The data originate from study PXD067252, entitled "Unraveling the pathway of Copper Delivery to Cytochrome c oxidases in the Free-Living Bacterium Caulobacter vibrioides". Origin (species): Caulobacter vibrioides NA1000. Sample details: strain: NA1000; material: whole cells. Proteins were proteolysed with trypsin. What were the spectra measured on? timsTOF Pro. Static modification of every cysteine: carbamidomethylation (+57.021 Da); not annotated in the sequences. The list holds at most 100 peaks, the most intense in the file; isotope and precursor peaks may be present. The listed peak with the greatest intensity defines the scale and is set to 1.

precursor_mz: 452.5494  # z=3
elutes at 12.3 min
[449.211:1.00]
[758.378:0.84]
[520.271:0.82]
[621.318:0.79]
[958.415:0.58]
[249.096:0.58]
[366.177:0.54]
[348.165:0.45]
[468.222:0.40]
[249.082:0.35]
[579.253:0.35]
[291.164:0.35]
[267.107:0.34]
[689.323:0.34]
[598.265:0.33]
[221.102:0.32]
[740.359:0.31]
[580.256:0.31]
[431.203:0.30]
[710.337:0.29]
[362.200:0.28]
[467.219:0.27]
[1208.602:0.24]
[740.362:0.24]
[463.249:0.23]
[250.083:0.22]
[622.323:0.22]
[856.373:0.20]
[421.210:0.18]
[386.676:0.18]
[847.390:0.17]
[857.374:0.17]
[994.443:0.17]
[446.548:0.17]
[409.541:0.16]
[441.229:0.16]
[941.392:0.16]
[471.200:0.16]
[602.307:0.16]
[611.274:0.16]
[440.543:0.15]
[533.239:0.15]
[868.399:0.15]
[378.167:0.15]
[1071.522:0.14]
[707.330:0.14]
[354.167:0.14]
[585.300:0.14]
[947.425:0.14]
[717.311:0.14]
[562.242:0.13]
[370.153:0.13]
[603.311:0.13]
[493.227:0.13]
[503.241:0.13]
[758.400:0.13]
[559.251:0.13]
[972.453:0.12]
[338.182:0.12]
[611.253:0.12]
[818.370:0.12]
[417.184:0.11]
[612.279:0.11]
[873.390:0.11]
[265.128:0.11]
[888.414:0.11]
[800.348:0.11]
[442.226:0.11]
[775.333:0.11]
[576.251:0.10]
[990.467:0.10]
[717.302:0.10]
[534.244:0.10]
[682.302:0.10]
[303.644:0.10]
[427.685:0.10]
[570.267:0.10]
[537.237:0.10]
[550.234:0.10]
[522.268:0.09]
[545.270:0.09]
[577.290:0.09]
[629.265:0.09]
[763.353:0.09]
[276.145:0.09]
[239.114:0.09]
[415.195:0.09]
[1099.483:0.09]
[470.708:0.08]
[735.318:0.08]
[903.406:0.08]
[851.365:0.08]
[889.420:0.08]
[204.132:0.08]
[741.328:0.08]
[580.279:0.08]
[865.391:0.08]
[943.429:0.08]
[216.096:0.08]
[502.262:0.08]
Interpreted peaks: 204.132 y2; 216.096 internal-ASG; 239.114 a2; 249.096 b2-H2O; 267.107 b2; 291.164 y3; 338.182 a3; 348.165 b3-H2O; 362.200 y4; 366.177 b3; 370.153 internal-TMH; 446.548 parent-H2O^3; 449.211 b4-H2O; 463.249 y5; 467.219 b4; 471.200 internal-TMHT; 502.262 y6-H2O; 503.241 y6-NH3; 520.271 y6; 533.239 b10^2; 545.270 y11^2; 570.267 a5; 598.265 b5; 621.318 y7; 622.323 y7 iso1; 707.330 a6; 717.311 b6-H2O; 735.318 b6; 740.362 y8-H2O; 758.378 y8; 818.370 b7-H2O; 972.453 y10-H2O; 990.467 y10; 994.443 b9; 1071.522 y11-H2O; 1208.602 y12-H2O
Sequences that fit:
1. EHVTMHTGTASGK: 0.99
Modified residues: none
Calculated mass: 1354.6299 Da
Mass error: -2.6 ppm
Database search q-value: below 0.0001
Protein match: Acyl-[acyl-carrier-protein]--UDP-N-acetylglucosamine O-acyltransferase (lpxA, B8GWR1)
Organism: Caulobacter vibrioides
Precursor neutral mass: 1354.626 Da
Residues the ladder does not order: E1-H2, G12-K13